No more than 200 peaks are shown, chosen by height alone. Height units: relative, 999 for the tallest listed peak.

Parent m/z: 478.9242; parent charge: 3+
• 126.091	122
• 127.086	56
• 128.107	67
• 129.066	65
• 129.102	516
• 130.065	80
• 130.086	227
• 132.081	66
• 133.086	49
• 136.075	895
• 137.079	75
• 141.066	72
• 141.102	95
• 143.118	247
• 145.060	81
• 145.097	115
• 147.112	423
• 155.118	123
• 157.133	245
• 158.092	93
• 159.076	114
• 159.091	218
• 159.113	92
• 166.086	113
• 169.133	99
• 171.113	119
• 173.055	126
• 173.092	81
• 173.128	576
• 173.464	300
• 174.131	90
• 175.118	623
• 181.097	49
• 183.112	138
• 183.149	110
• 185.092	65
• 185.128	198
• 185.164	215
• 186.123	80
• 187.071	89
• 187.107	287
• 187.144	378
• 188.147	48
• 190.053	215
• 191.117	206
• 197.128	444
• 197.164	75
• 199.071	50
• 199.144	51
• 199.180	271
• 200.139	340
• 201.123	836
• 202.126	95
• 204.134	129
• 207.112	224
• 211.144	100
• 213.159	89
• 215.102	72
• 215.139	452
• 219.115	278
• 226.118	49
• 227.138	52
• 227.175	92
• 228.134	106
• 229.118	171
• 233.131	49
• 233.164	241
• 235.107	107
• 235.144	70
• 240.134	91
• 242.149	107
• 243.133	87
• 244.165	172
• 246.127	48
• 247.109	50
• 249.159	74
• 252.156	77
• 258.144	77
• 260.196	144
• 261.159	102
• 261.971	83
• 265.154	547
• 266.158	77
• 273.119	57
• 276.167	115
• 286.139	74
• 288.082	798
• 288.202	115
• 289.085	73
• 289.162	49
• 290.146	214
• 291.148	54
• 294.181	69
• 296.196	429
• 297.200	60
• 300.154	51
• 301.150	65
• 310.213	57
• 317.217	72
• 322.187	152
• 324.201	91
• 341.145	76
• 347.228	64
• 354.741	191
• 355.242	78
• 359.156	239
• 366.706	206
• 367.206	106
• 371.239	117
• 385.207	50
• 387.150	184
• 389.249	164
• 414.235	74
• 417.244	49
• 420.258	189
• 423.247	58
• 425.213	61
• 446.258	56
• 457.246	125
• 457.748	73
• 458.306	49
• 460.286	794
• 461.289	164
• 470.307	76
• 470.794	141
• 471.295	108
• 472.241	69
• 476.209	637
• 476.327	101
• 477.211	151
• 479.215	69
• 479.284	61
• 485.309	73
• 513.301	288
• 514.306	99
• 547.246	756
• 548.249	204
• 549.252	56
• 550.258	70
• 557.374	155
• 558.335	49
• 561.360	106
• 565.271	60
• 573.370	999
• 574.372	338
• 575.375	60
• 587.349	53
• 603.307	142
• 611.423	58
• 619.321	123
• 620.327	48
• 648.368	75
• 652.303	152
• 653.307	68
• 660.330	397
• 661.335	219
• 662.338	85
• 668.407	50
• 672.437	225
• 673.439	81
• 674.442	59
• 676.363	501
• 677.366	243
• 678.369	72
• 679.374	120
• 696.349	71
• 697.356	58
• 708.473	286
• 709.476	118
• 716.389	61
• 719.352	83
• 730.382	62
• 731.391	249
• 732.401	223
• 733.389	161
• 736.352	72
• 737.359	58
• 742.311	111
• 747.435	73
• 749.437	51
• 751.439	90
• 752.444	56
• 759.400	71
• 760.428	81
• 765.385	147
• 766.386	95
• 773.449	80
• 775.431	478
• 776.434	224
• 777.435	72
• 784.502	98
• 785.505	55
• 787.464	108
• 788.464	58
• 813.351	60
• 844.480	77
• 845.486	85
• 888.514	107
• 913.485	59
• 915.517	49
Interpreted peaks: 175.118 [y1 +R], 290.146 [y2 +D], 476.209 [y4 +GE], 547.246 [y5 +A], 660.330 [y6 +L], 759.400 [y7 +V], 186.123 [b2 +KG], 301.150 [b3 +D], 414.235 [b4 +I], 513.301 [b5 +V], 676.363 [b6 +Y], 775.431 [b7 +V], 888.514 [b8 +L], 158.092 [y1-NH3], 273.119 [y2-NH3], 485.309 [a5], 648.368 [a6], 747.435 [a7], 242.149 [int(LAG)], 286.139 [int(GDI)], 385.207 [int(GDIV)], 136.075 [immonium Y], 137.079 [immonium Y 13C], 291.148 [y2 13C], 477.211 [y4 13C], 514.306 [b5 13C], 548.249 [y5 13C], 549.252 [y5 13C2], 661.335 [y6 13C], 662.338 [y6 13C2], 677.366 [b6 13C], 678.369 [b6 13C2], 776.434 [b7 13C], 777.435 [b7 13C2]
Rank 1: KGDIVYVLAGEDR - high
Modifications: none | Intensity explained: 23% | Backbone bonds with an ion: 10 of 12 | Measured neutral mass: 1433.751 Da | Stretches of unproven order: K1-G2, G10-E11

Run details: enzyme=trypsin. Spectra were acquired by HCD fragmentation; the instrument was Orbitrap Fusion.